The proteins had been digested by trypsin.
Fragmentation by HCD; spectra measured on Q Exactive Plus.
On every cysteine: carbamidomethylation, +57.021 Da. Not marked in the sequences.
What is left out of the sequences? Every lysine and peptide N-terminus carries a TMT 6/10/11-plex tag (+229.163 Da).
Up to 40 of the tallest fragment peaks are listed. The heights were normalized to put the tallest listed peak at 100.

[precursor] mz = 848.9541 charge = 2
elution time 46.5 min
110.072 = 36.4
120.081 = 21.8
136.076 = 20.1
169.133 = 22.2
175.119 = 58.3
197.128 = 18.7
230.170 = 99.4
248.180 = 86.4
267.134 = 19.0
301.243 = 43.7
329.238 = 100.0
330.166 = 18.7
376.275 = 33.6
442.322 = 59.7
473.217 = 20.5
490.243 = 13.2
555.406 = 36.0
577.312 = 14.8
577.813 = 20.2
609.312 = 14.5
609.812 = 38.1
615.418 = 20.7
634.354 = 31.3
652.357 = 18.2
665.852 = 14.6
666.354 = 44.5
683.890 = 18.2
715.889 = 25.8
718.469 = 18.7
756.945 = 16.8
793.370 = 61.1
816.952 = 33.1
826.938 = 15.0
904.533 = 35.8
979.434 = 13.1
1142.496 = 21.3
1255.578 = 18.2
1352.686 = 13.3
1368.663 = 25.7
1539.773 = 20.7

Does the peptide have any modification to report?
No, none.

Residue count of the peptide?
Peptide length = 13 residues.

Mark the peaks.
ion	m/z
b1	329.238
whole tag	230.170
y7	793.370
b2	442.322
y1	175.119
a1	301.243
b3	555.406
b6	904.533
y12	1368.663
y10	1142.496
y4-NH3	473.217
Imm-Y	136.076
b4	718.469
y11	1255.578
y4	490.243
y9	979.434

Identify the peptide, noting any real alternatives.
- VILYADAMTPSMR [0.99]

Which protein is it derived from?
UvrABC system protein B (uvrB, A0A6P1ZIX3), residues 550 to 562.

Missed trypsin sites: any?
Zero.

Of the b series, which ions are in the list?
b1, b2, b3, b4 and b6.